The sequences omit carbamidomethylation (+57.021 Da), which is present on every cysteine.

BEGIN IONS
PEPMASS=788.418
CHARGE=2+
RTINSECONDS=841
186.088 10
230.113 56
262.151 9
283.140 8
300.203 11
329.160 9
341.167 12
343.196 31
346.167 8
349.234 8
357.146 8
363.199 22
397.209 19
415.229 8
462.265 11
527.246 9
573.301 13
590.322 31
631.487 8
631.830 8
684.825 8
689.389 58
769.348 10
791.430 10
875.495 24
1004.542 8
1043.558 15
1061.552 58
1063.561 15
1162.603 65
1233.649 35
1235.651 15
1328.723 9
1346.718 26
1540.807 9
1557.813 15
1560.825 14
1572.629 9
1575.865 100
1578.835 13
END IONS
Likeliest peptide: TQLATGESVVGAVTSR
Est. probability: 99%
Not ruled out: -
Modifications: none; Backbone bonds with an ion: 11 of 15; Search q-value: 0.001; Residues the ladder does not order: T1-Q2, S8-V9, G11-A12, S15-R16
Fragment matches: 230.113 -> b(2), 262.151 -> y(2), 343.196 -> b(3), 346.167 -> y(3)-NH3, 363.199 -> y(3), 397.209 -> b(4)-NH3, 462.265 -> y(4), 573.301 -> y(6)-NH3, 590.322 -> y(6), 689.389 -> y(7), 875.495 -> y(9), 1004.542 -> y(10), 1043.558 -> y(11)-H2O, 1061.552 -> y(11), 1162.603 -> y(12), 1233.649 -> y(13), 1328.723 -> y(14)-H2O, 1346.718 -> y(14)

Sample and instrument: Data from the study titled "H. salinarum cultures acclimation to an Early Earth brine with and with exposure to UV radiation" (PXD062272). The sample was sourced from Halobacterium salinarum NRC-1. Sample details: strain: NRC-1; material: cell envelope extract; extract: cell envelope proteins, tryptic digest. The protein sample was treated with trypsin for digestion. Acquisition instrument: maXis.